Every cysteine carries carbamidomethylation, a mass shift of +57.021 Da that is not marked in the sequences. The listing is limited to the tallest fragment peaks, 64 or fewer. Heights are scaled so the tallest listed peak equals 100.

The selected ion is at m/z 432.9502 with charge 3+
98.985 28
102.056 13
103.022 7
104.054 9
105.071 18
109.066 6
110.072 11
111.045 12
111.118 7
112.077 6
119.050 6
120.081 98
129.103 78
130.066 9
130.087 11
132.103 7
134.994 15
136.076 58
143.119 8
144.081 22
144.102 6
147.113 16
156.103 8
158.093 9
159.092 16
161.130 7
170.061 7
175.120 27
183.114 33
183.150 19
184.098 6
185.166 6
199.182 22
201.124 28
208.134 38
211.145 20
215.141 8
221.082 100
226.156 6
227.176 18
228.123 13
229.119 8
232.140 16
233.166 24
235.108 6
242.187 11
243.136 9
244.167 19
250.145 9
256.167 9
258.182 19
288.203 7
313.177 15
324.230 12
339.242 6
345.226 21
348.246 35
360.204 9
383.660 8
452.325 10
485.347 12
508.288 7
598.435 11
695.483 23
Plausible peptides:
  EVILFPLLKPK - almost certain
Modifications: none | Chemical formula: C65H109N13O14 | Monoisotopic mass: 1295.8217 Da | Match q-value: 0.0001 | Neutral mass: 1295.829 Da | Residues whose order the peaks leave open: E1-V2, I3-F5, L8-K9
Fragment ions:
- a1, 102.06
- imm F, 120.08
- y1-18, 129.10
- y1-17, 130.09
- y1, 147.11
- a2, 201.12
- y2-18, 226.16
- b2, 229.12
- y2, 244.17
- internal PLL, 324.23
- internal LKP, 339.24
- y6(2+), 348.25
- internal PLLK, 452.33
- y4, 485.35
- y5, 598.44
- y6, 695.48

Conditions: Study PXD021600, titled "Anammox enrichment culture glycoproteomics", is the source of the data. Organisms in this study: Candidatus Kuenenia stuttgartensis and Candidatus Brocadia sapporoensis. Sample conditions: material: enrichment culture biomass. The protein sample was treated with trypsin for digestion. Run on Q Exactive, fragmented with HCD.